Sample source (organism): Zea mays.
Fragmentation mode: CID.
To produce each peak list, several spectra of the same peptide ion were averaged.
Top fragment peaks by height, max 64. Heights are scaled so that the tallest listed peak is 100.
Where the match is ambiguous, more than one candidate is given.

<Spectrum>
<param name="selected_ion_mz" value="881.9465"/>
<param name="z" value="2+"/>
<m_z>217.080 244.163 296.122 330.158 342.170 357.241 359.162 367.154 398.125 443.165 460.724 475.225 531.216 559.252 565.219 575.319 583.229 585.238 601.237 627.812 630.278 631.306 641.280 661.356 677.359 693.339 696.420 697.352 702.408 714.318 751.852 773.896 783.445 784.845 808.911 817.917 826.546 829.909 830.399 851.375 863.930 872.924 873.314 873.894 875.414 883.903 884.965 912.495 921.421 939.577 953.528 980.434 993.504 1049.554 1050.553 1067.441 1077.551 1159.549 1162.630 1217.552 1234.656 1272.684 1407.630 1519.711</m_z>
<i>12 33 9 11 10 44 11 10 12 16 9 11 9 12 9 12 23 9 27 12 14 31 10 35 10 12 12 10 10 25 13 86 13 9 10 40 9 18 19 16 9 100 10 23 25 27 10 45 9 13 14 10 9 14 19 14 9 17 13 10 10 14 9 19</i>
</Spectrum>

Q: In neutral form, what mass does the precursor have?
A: 1761.878 Da = 2 × (m/z − 1.00728).

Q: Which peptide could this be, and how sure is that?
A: ESPESALHESPIELPK
Reliability: high, 99%

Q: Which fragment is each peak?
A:
217.080: b2
244.163: y2
296.122: b3-H2O
357.241: y3
443.165: b4
583.229: b6-H2O
601.237: b6
630.278: b12-H2O(2+)
696.420: y6
714.318: b7
773.896: y14(2+)
783.445: y7
851.375: b8
872.924: parent-H2O(2+)
912.495: y8
980.434: b9
1049.554: y9
1067.441: b10
1162.630: y10
1519.711: b14

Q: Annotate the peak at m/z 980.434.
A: m/z 980.434 is b9: the first 9 residues (ESPESALHE), charge 1+.